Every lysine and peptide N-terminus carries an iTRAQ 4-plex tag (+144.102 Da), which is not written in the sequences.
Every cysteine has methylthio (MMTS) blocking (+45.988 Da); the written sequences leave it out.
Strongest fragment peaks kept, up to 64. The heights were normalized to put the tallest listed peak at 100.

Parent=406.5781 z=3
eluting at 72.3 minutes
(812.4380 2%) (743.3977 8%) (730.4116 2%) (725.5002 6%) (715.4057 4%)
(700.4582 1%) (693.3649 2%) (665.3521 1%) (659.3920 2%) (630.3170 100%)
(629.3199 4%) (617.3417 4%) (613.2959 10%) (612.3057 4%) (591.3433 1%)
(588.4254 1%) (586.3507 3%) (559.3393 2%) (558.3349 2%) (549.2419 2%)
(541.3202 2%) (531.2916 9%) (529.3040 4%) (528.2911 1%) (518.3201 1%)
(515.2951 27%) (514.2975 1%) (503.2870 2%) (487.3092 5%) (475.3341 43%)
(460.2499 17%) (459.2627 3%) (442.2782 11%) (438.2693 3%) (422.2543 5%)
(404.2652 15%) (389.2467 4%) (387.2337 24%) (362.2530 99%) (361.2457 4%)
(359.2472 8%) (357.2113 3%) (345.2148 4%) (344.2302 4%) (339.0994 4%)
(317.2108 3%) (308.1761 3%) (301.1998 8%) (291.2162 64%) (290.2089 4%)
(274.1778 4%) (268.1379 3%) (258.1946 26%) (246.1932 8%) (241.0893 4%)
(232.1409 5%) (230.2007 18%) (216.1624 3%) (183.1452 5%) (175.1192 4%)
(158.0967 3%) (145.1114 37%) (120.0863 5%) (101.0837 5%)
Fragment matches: {"a1": 230.2007, "b1": 258.1946, "y1": 291.2162, "a2": 359.2472, "y2": 362.2530, "b2": 387.2337, "y3": 475.3341, "a3": 487.3092, "b3": 515.2951, "y4": 588.4254, "b4-H2O": 612.3057, "b4-NH3": 613.2959, "b4": 630.3170, "b5": 743.3977}
Candidates, best first:
1. IEQDILAK	99%
Calculated mass: 1216.7271 Da; Matched intensity: 64%; Cleavages seen: 7 of 7; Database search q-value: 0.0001; Observed mass: 1216.712 Da; Residues the ladder does not order: none

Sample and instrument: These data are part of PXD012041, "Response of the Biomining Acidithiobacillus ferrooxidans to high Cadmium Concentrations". Source species: Acidithiobacillus ferrooxidans ATCC 53993. Sample details: strain: ATCC 53993; material: cells; itraq mix: control (114), adapted to 100 mM CdSO4 (115), 60 min shock in 75 mM CdSO4 (116). Digest: trypsin. The mass spectrometer was TripleTOF 5600.